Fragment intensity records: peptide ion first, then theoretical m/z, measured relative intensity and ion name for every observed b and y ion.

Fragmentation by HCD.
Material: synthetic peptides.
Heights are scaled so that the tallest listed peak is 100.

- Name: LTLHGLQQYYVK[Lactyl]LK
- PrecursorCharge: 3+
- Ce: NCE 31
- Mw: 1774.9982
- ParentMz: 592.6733
147.113(45) (y1); 215.139(31) (b2); 260.197(51) (y2); 318.197(3) (b6^2+)
328.223(1) (b3); 361.726(1) (y5^2+); 382.227(19) (b7^2+); 446.256(31) (b8^2+)
460.313(62) (y3); 507.287(1) (y7^2+); 522.303(23) (b5); 527.788(2) (b9^2+)
559.381(83) (y4); 571.316(4) (y8^2+); 609.319(7) (b10^2+); 635.388(31) (b6)
722.445(100) (y5); 763.446(30) (b7); 781.440(6) (y12^2+); 831.964(2) (y13^2+)
885.508(45) (y6); 891.505(27) (b8); 1013.567(10) (y7); 1054.568(7) (b9)
1141.625(3) (y8); 1217.631(2) (b10); 1311.731(3) (y10); 1316.700(2) (b11)
//

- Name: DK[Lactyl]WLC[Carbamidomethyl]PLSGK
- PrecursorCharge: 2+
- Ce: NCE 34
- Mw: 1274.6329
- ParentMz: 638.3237
147.113(11) (y1); 204.134(10) (y2); 291.166(36) (y3); 316.150(82) (b2)
387.713(4) (y7^2+); 404.250(6) (y4); 501.303(100) (y5); 502.230(35) (b3)
615.314(5) (b4)
//

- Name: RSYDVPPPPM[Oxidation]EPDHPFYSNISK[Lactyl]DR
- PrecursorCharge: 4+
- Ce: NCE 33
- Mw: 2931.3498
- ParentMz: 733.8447
175.119(7) (y1); 261.619(1) (b4^2+); 290.146(1) (y2); 311.153(3) (b5^2+)
359.680(19) (b6^2+); 408.206(3) (b7^2+); 456.732(1) (b8^2+); 490.262(2) (y3)
522.231(54) (b4); 577.294(7) (y4); 621.299(100) (b5); 649.822(5) (y10^2+)
674.307(1) (y16^3+); 690.378(2) (y5); 706.658(4) (y17^3+); 718.352(5) (b6)
739.009(2) (y18^3+); 771.360(4) (y19^3+); 775.865(1) (y12^2+); 804.421(3) (y6)
815.405(3) (b7); 824.392(6) (y13^2+); 888.913(1) (y14^2+); 891.453(7) (y7)
912.457(1) (b8); 962.431(2) (y15^2+); 1010.957(20) (y16^2+); 1054.516(8) (y8)
1059.484(19) (y17^2+); 1108.010(8) (y18^2+); 1121.997(1) (b19^2+); 1156.536(1) (y19^2+)
1156.546(1) (b10); 1201.585(4) (y9); 1298.638(20) (y10); 1435.696(10) (y11)
1647.776(4) (y13); 1776.819(1) (y14)
//